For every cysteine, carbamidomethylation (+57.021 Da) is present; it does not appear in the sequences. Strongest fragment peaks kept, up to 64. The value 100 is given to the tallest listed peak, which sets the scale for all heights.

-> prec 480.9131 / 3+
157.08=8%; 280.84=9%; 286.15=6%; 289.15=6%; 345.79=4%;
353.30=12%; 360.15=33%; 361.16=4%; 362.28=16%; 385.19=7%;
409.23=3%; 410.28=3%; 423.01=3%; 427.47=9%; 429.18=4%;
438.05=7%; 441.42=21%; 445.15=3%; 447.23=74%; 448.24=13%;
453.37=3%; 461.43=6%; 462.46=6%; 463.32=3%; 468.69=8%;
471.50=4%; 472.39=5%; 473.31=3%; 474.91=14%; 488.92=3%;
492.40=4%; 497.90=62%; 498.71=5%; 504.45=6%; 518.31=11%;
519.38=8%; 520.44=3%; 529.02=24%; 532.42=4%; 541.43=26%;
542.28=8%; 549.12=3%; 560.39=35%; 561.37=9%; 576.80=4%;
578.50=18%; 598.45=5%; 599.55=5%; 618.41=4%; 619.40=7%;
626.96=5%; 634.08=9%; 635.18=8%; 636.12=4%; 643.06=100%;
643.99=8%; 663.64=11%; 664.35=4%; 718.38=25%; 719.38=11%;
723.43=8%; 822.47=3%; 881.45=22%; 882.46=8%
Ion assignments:
280.84	y5^2
289.15	y2
353.30	y6-H2O^2
360.15	y3
361.16	y3 13C
362.28	y6^2
441.42	b7^2
447.23	y4
448.24	y4 13C
474.91	p-H2O^3
497.90	b8^2
541.43	b9^2
560.39	y5
561.37	y5 13C
576.80	b10^2
619.40	b5
634.08	b11^2
718.38	b6
719.38	b6 13C
723.43	y6
822.47	y7
881.45	b7
882.46	b7 13C
Potential peptides:
- AREFDVYLSANR (secure)
Elemental formula: C63H97N19O20
Precursor error: +1.2 ppm

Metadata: The sample was sourced from Cutibacterium granulosum DSM 20700. Cleavage enzyme: trypsin. Instrument and fragmentation method: Orbitrap Fusion Lumos, CID. Fragment masses are of low resolution, good to about 0.5 m/z.